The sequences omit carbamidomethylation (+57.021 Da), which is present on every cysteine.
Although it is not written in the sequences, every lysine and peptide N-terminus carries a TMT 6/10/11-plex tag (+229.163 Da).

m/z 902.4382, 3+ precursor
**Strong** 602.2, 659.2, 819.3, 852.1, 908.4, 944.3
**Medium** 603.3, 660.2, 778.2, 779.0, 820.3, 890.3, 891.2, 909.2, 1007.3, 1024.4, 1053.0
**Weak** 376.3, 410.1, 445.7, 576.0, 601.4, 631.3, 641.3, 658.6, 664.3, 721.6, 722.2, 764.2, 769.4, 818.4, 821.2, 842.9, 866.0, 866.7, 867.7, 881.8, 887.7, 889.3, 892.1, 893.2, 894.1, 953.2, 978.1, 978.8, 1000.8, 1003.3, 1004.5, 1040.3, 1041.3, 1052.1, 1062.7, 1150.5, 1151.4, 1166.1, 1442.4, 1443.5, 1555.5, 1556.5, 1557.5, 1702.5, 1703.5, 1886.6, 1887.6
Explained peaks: {"y(1)": 376.3, "y(3)": 602.2, "y(4)": 659.2, "y(5)": 819.3, "y(5)^2+": 410.1, "y(6)": 890.3, "y(6)^2+": 445.7, "y(7)": 1003.3, "y(8)": 1150.5, "y(8)^2+": 576.0, "b(3)": 631.3, "b(5)": 893.2, "b(6)": 1040.3, "b(9)^2+": 664.3, "b(10)": 1442.4, "b(10)^2+": 721.6, "b(11)": 1555.5, "b(11)^2+": 778.2, "b(12)": 1702.5, "b(12)^2+": 852.1, "b(13)^2+": 908.4, "b(14)^2+": 944.3, "b(15)^2+": 1024.4, "y(4)-H2O": 641.3, "b(11)-H2O^2+": 769.4, "b(12)-H2O^2+": 842.9, "y(3) isotope": 603.3, "y(4) isotope": 660.2, "y(5) isotope": 820.3, "y(6) isotope": 891.2, "b(5) isotope": 894.1, "y(7) isotope": 1004.5, "b(6) isotope": 1041.3, "b(10) isotope": 1443.5, "b(11) isotope": 1556.5}
Putative peptide: CLQDFFGDDDIFIACGPEK, 0.99
Modified residues: only the fixed ones
Chemical formula: C115[13C]8H183N25[15N]2O37S2
Monoisotopic mass: 2704.2919 Da
Intensity explained: 76%
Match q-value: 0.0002
Protein match: Serine/threonine-protein kinase DCLK1 (Dclk1, Q9JLM8)
Protein's organism: Mus musculus
Cleavage: one end was not made by the enzyme
Order not shown by the fragments: C1-Q3, D4-F5, G7-D9, P17-E18

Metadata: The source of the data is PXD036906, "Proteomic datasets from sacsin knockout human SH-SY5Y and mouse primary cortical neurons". The sample was taken from Mus musculus. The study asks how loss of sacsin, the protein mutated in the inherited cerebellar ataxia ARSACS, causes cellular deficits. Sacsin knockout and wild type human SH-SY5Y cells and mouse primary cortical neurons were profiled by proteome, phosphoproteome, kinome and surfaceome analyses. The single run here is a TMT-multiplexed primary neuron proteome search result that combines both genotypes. The proteins had been digested by trypsin. MS/MS fragmentation: CID. The fragment scans are low resolution (about ±0.5 m/z).